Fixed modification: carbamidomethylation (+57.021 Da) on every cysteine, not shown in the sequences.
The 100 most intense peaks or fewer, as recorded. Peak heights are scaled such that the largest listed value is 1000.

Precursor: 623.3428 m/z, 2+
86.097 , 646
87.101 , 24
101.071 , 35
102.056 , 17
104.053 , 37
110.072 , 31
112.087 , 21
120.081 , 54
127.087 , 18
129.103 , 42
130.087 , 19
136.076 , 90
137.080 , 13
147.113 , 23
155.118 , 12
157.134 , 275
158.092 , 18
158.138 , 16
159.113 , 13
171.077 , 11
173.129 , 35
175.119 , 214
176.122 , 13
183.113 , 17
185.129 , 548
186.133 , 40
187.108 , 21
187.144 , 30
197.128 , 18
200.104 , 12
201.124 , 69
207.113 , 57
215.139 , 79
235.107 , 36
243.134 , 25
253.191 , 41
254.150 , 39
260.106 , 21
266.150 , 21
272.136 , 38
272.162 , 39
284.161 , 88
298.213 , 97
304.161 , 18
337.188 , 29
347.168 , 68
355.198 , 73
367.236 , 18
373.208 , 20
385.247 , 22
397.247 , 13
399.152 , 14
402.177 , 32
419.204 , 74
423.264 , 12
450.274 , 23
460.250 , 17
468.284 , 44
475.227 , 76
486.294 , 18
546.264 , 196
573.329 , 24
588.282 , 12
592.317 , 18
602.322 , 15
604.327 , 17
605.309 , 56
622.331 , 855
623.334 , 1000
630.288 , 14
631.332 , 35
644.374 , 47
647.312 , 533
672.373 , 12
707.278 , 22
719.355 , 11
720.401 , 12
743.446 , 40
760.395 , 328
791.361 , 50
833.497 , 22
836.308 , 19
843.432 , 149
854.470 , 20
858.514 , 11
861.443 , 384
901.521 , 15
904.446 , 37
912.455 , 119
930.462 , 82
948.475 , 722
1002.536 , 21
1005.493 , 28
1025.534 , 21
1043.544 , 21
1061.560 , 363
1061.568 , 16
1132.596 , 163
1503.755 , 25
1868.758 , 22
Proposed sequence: IALSTLTAQGDR
Est. probability: 99%
Molecular formula: C52H92N16O19
Calculated monoisotopic mass: 1244.6725 Da
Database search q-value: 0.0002
Neutral mass: 1244.671 Da
Residues whose order the peaks leave open: G10-D11
Fragment ions:
y1: 175.12
y3: 347.17
y4: 475.23
y5: 546.26
y6: 647.31
y7: 760.40
y8: 861.44
y9: 948.48
y10: 1061.56
y11: 1132.60
b2: 185.13
b3: 298.21
b4: 385.25
b5: 486.29
y1-NH3: 158.09
y2-H2O: 272.14
y6-NH3: 630.29
y8-H2O: 843.43
y9-H2O: 930.46
y10-H2O: 1043.54
b4-H2O: 367.24
b5-H2O: 468.28
a2: 157.13
int(LS-CO): 173.13
int(LS-H2O): 183.11
int(TL-CO): 187.14
int(TL-H2O): 197.13
int(AQ): 200.10
int(LS): 201.12
int(TL): 215.14
int(ALS-H2O): 254.15
int(ALS): 272.16
int(ALST): 373.21
imm. L/I: 86.10
imm. Q: 101.07
imm. R-NH3: 112.09
imm. L/I 13C: 87.10
a2 13C: 158.14
y1 13C: 176.12
b2 13C: 186.13

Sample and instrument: This one is from Enterobacter cloacae. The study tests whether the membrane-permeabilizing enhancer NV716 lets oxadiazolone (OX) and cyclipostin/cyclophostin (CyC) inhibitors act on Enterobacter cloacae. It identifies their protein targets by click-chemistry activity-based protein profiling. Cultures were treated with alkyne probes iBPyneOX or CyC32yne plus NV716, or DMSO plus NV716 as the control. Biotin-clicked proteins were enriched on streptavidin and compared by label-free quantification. Experimental condition: strain: ATCC 23355; material: cell lysate; extract: streptavidin enrichment of click-labelled proteins. The digestion used trypsin. Note that the instrument was Q Exactive Plus. These are deconvoluted peaks, so an ion of higher charge, the precursor included, can appear at its 1+ m/z.